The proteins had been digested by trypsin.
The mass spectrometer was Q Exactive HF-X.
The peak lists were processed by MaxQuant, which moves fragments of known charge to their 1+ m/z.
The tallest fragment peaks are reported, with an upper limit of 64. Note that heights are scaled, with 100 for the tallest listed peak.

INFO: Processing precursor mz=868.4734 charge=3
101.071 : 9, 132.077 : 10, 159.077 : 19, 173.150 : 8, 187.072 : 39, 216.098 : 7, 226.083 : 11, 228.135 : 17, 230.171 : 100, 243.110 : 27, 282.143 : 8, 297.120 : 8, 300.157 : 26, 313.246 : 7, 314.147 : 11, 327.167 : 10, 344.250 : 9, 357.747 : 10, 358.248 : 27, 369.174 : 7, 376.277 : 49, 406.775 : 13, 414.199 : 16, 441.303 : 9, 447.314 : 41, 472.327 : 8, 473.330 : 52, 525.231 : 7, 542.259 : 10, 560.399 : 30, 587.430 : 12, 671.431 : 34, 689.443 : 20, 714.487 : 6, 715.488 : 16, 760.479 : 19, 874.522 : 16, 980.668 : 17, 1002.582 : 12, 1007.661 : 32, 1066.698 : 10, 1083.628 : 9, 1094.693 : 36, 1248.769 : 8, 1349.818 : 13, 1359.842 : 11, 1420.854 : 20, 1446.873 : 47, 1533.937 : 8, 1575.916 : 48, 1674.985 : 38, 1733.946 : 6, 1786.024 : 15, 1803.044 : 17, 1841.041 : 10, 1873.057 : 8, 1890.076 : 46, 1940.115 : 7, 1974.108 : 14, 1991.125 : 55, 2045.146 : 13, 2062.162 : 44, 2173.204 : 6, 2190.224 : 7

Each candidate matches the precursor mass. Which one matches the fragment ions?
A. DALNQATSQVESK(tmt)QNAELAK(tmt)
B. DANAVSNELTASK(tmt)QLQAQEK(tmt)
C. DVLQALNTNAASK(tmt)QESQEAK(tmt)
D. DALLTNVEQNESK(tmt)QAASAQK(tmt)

A. b and y ions matched: 20 for A, 3 for B, 2 for C and 3 for D.

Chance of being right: 0.99
Identified fragments: 376.277: y1 +K(tmt), 447.314: y2 +A, 560.399: y3 +L, 689.443: y4 +E, 760.479: y5 +A, 874.522: y6 +N, 1002.582: y7 +Q, 1359.842: y8 +K(tmt), 1446.873: y9 +S, 1575.916: y10 +E, 1674.985: y11 +V, 1803.044: y12 +Q, 1890.076: y13 +S, 1991.125: y14 +T, 2062.162: y15 +A, 2190.224: y16 +Q, 187.072: b2 +DA, 300.157: b3 +L, 414.199: b4 +N, 542.259: b5 +Q, 671.431: y4-H2O, 1786.024: y12-NH3, 1873.057: y13-NH3, 1974.108: y14-NH3, 2045.146: y15-NH3, 2173.204: y16-NH3, 282.143: b3-H2O, 525.231: b5-NH3, 159.077: a2, 216.098: SQ internal, 228.135: LN internal, 243.110: NQ internal, 314.147: NQA internal, 101.071: imm(Q), 230.171: tag ion